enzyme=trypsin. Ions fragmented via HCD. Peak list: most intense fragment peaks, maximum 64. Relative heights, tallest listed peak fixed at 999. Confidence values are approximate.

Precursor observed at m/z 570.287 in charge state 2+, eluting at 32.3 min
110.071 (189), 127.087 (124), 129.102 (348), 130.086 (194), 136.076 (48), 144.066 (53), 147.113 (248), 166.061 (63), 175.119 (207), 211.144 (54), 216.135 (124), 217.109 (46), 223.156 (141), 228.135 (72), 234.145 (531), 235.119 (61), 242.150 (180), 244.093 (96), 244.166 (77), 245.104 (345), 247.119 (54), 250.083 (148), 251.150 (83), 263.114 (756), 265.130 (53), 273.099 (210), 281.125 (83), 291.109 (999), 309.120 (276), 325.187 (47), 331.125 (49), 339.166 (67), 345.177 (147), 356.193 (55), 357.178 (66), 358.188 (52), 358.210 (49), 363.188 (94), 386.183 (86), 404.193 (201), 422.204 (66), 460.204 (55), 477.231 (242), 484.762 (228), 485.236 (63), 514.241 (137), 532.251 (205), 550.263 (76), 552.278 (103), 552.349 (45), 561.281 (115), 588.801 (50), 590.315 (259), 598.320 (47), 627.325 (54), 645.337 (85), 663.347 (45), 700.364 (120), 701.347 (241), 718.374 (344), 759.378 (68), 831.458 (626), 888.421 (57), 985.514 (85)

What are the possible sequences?
[Acetyl]-EHIQLNESK
Conf.: confident

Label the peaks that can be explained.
[(110.071, "imm. H"), (129.102, "y1-H2O+"), (130.086, "y1-NH3+"), (144.066, "a1+"), (147.113, "y1+"), (216.135, "y2-H2O+"), (223.156, "int HI-CO"), (228.135, "int LN"), (234.145, "y2+"), (242.150, "int IQ"), (244.093, "int NE"), (251.150, "int HI"), (281.125, "a2+"), (291.109, "b2-H2O+"), (309.120, "b2+"), (331.125, "int NES"), (339.166, "int LNE-H2O"), (345.177, "y3-H2O+"), (356.193, "int QLN"), (357.178, "int LNE"), (363.188, "y3+"), (404.193, "b3-H2O+"), (422.204, "b3+"), (460.204, "y4-NH3+"), (477.231, "y4+"), (484.762, "y8++"), (485.236, "int QLNE"), (532.251, "b4-H2O+"), (550.263, "b4+"), (561.281, "p-H2O++"), (590.315, "y5+"), (645.337, "b5-H2O+"), (663.347, "b5+"), (700.364, "y6-H2O+"), (701.347, "y6-NH3+"), (718.374, "y6+"), (759.378, "b6-H2O+"), (831.458, "y7+"), (888.421, "b7-H2O+")]

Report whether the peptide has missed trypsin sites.
Missed sites: 0.

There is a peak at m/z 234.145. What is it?
Peak m/z 234.145 -> y2+: the last 2 residues (SK), charge 1+.